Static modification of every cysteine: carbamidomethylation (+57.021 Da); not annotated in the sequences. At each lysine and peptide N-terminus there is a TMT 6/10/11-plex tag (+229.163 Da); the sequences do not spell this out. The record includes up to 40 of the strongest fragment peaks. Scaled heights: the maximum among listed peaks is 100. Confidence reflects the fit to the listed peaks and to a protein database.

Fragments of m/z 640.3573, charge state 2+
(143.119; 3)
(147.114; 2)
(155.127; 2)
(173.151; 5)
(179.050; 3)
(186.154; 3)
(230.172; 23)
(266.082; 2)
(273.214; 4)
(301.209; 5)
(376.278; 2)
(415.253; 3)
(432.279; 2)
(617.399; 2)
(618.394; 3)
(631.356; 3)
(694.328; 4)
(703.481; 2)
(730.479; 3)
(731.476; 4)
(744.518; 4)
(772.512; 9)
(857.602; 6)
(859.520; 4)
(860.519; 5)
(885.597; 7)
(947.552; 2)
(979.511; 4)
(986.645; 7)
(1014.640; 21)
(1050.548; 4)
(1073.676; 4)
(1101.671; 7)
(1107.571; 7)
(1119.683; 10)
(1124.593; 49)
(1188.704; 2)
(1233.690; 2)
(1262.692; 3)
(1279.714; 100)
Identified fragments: 179.050 [y1] | 230.172 [tag ion] | 266.082 [y2] | 273.214 [a1] | 301.209 [b1] | 415.253 [b2] | 631.356 [parent-H2O^2] | 744.518 [a3] | 772.512 [b3] | 857.602 [a4] | 885.597 [b4] | 979.511 [y6] | 986.645 [a5] | 1014.640 [b5] | 1073.676 [a6] | 1101.671 [b6] | 1279.714 [parent]
Potential peptides:
- ANKLESC, very strong
PTMs: only the fixed ones
Error: -0.6 ppm
Share of listed intensity explained: 64%
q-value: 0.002
Protein match: Branched-chain-amino-acid aminotransferase (ilvE, Q0KE61)
Protein positions: 90-96
Organism: Cupriavidus necator
Neutral mass: 1278.700 Da
Peptide ends: one end was not made by the enzyme

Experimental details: The sample derives from Cupriavidus necator H16. Sample details: strain: H16; material: cells. Digest: trypsin. Which instrument? Q Exactive. Fragments with a clear isotope pattern were recalculated as singly charged ions.